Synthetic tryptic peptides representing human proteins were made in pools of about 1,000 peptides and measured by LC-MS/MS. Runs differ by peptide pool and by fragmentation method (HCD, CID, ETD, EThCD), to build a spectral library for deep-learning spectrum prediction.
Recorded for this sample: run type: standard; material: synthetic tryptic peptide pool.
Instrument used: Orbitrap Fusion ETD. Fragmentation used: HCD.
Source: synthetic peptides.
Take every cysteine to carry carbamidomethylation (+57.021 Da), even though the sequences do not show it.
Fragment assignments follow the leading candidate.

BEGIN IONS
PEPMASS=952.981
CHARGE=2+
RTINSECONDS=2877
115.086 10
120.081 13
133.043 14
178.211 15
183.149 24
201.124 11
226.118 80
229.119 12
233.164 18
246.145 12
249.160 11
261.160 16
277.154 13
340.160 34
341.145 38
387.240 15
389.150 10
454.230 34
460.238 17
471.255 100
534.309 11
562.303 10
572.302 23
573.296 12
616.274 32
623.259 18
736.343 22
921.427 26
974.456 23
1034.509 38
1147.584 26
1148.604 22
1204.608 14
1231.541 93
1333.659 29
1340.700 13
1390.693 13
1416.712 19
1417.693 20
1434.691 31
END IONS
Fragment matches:
| m/z | ion |
|---|---|
| 246.145 | y2 +NL |
| 471.255 | y4 +PQ |
| 572.302 | y5 +T |
| 229.119 | b2 +DL |
| 389.150 | b3 +C |
| 623.259 | b5 +PH |
| 736.343 | b6 +L |
| 921.427 | b8 +GQ |
| 1034.509 | b9 +I |
| 1147.584 | b10 +L |
| 1204.608 | b11 +G |
| 1333.659 | b12 +E |
| 1434.691 | b13 +T |
| 454.230 | y4-NH3 |
| 1416.712 | b13-H2O |
| 1417.693 | b13-NH3 |
| 201.124 | a2 |
| 226.118 | int PQ |
| 340.160 | int PQN |
| 133.043 | Imm-C(cam) |
| 573.296 | y5 iso1 |
| 1148.604 | b10 iso1 |
ID: DLCPHLGQILGETPQNL (high)
Monoisotopic mass: 1903.9462 Da; Bonds covered: 11 of 16; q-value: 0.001; Peptide ends: one end was not made by the enzyme; Order not shown by the fragments: D1-L2, P4-H5, G7-Q8, P14-Q15, N16-L17